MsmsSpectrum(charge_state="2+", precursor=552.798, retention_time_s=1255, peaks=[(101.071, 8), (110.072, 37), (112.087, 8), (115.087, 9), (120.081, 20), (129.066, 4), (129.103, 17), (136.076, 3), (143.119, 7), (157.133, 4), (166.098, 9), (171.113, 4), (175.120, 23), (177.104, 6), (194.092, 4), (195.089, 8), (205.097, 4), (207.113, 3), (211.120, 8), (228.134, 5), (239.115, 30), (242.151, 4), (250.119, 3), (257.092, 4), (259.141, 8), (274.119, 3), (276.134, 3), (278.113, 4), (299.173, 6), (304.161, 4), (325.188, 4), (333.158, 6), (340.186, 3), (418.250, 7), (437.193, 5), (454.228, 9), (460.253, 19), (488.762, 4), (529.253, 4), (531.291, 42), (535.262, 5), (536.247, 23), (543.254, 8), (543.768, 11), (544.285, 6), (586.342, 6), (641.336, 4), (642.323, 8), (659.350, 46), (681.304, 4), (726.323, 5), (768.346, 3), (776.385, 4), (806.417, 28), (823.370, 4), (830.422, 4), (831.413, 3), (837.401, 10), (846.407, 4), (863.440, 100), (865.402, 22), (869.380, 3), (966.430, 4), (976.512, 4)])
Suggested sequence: AGIGFQAGVER - almost certain, 99%
Modifications: none; Formula: C48H77N15O15; Explained intensity: 55%; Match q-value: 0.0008; Precursor neutral mass: 1103.581 Da; Residues whose order the peaks leave open: A1-G2, G8-V9
Peaks accounted for: y(8) = 863.440, y(6) = 659.350, y(5) = 531.291, y(7) = 806.417, y(1) = 175.120, Imm-F = 120.081, y(4) = 460.253, Imm-R-17 = 112.087, a(2) = 101.071, y(6)-17 = 642.323, int(GI-28) = 143.119, precursor-17^2 = 544.285, int(GF-28) = 177.104, b(4) = 299.173, int(GFQ) = 333.158, int(GIG) = 228.134, int(GI) = 171.113, y(2) = 304.161, b(3) = 242.151, y(6)-18 = 641.336, y(9)^2 = 488.762, int(GF) = 205.097, b(2) = 129.066, y(8)-17 = 846.407, int(FQ) = 276.134

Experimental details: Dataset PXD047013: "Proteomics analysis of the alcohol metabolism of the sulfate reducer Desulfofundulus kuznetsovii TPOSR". The sample material stems from Desulfofundulus sp. TPOSR. The sample: strain: TPOSR (DSM 110707); genome: GCF_011393055.1; material: cells; treatment: lactate (20 mM) as electron donor; time: mid-exponential phase. The protease here was trypsin. Run on Orbitrap Exploris 480, fragmented with HCD.